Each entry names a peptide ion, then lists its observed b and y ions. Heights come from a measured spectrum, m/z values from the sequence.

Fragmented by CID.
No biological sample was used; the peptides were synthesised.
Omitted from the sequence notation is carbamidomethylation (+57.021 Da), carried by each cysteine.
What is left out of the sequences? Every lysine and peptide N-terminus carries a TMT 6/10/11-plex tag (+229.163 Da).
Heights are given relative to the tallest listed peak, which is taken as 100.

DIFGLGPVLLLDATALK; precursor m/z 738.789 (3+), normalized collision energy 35
#1 mz = 1141.68, I = 3, ann = b9
#2 mz = 1028.60, I = 7, ann = b8
#3 mz = 960.59, I = 3, ann = y7
#4 mz = 847.51, I = 6, ann = y6
#5 mz = 832.48, I = 3, ann = b6
#6 mz = 805.51, I = 1, ann = y14^2
#7 mz = 775.46, I = 6, ann = b5
#8 mz = 732.48, I = 4, ann = y5
#9 mz = 720.46, I = 14, ann = y12^2
#10 mz = 691.94, I = 1, ann = y11^2
#11 mz = 662.37, I = 4, ann = b4
#12 mz = 661.44, I = 11, ann = y4
#13 mz = 643.42, I = 4, ann = y10^2
#14 mz = 605.35, I = 3, ann = b3
#15 mz = 593.88, I = 1, ann = y9^2
#16 mz = 560.40, I = 27, ann = y3
#17 mz = 537.34, I = 1, ann = y8^2
#18 mz = 489.36, I = 100, ann = y2
#19 mz = 458.28, I = 1, ann = b2
#20 mz = 376.28, I = 67, ann = y1

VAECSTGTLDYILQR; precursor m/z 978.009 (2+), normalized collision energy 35
#1 mz = 1780.90, I = 6, ann = b14
#2 mz = 1652.84, I = 4, ann = b13
#3 mz = 1626.78, I = 24, ann = y14
#4 mz = 1555.74, I = 9, ann = y13
#5 mz = 1539.76, I = 10, ann = b12
#6 mz = 1426.70, I = 26, ann = y12
#7 mz = 1266.67, I = 11, ann = y11
#8 mz = 1263.61, I = 87, ann = b10
#9 mz = 1179.64, I = 9, ann = y10
#10 mz = 1148.58, I = 6, ann = b9
#11 mz = 1078.59, I = 13, ann = y9
#12 mz = 1035.50, I = 7, ann = b8
#13 mz = 1021.57, I = 4, ann = y8
#14 mz = 934.45, I = 8, ann = b7
#15 mz = 920.52, I = 4, ann = y7
#16 mz = 877.43, I = 9, ann = b6
#17 mz = 807.44, I = 7, ann = y6
#18 mz = 776.38, I = 8, ann = b5
#19 mz = 692.41, I = 100, ann = y5
#20 mz = 689.35, I = 10, ann = b4
#21 mz = 529.32, I = 21, ann = b3
#22 mz = 460.76, I = 5, ann = y7^2
#23 mz = 416.26, I = 4, ann = y3
#24 mz = 400.28, I = 8, ann = b2
#25 mz = 329.24, I = 10, ann = b1
#26 mz = 303.18, I = 2, ann = y2

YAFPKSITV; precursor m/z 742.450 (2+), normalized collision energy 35
#1 mz = 1091.67, I = 31, ann = y8
#2 mz = 1020.63, I = 30, ann = y7
#3 mz = 873.56, I = 74, ann = y6
#4 mz = 776.51, I = 4, ann = y5
#5 mz = 683.91, I = 80, ann = b8^2
#6 mz = 633.39, I = 100, ann = b7^2
#7 mz = 611.34, I = 52, ann = b3
#8 mz = 576.84, I = 50, ann = b6^2
#9 mz = 533.33, I = 24, ann = b5^2
#10 mz = 510.82, I = 2, ann = y7^2
#11 mz = 464.27, I = 37, ann = b2
#12 mz = 437.28, I = 2, ann = y6^2
#13 mz = 393.23, I = 26, ann = b1

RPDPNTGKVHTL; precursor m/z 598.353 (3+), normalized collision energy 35
#1 mz = 1195.70, I = 24, ann = y9
#2 mz = 826.53, I = 4, ann = y5
#3 mz = 809.45, I = 3, ann = b5
#4 mz = 780.95, I = 1, ann = b10^2
#5 mz = 712.42, I = 3, ann = b9^2
#6 mz = 704.39, I = 2, ann = y11^2
#7 mz = 662.89, I = 2, ann = b8^2
#8 mz = 549.83, I = 1, ann = y8^2
#9 mz = 492.81, I = 1, ann = y7^2
#10 mz = 484.26, I = 2, ann = b7^2
#11 mz = 483.32, I = 3, ann = b2
#12 mz = 442.28, I = 2, ann = y6^2
#13 mz = 386.27, I = 5, ann = b1
#14 mz = 370.21, I = 2, ann = y3
#15 mz = 299.68, I = 100, ann = b3^2

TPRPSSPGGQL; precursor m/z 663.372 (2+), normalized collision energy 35
#1 mz = 1066.58, I = 6, ann = b9
#2 mz = 1009.56, I = 3, ann = b8
#3 mz = 995.53, I = 60, ann = y10
#4 mz = 855.49, I = 11, ann = b6
#5 mz = 768.46, I = 3, ann = b5
#6 mz = 742.37, I = 12, ann = y8
#7 mz = 645.32, I = 9, ann = y7
#8 mz = 597.83, I = 100, ann = b10^2
#9 mz = 584.37, I = 41, ann = b3
#10 mz = 558.29, I = 5, ann = y6
#11 mz = 533.80, I = 11, ann = b9^2
#12 mz = 505.29, I = 5, ann = b8^2
#13 mz = 498.27, I = 2, ann = y10^2
#14 mz = 471.26, I = 25, ann = y5
#15 mz = 449.74, I = 1, ann = y9^2
#16 mz = 428.27, I = 6, ann = b2
#17 mz = 374.20, I = 1, ann = y4
#18 mz = 331.22, I = 23, ann = b1
#19 mz = 260.16, I = 1, ann = y2

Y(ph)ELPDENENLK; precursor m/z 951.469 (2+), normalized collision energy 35
#1 mz = 1526.66, I = 13, ann = b10
#2 mz = 1429.74, I = 11, ann = y10
#3 mz = 1413.58, I = 9, ann = b9
#4 mz = 1300.69, I = 35, ann = y9
#5 mz = 1299.53, I = 13, ann = b8
#6 mz = 1187.61, I = 100, ann = y8
#7 mz = 1170.49, I = 19, ann = b7
#8 mz = 1090.56, I = 5, ann = y7
#9 mz = 1056.45, I = 21, ann = b6
#10 mz = 975.53, I = 75, ann = y6
#11 mz = 927.41, I = 92, ann = b5
#12 mz = 846.49, I = 22, ann = y5
#13 mz = 812.38, I = 4, ann = b4
#14 mz = 732.45, I = 10, ann = y4
#15 mz = 715.33, I = 67, ann = b3
#16 mz = 603.40, I = 30, ann = y3
#17 mz = 602.24, I = 48, ann = b2
#18 mz = 489.36, I = 8, ann = y2
#19 mz = 473.20, I = 12, ann = b1
#20 mz = 376.28, I = 20, ann = y1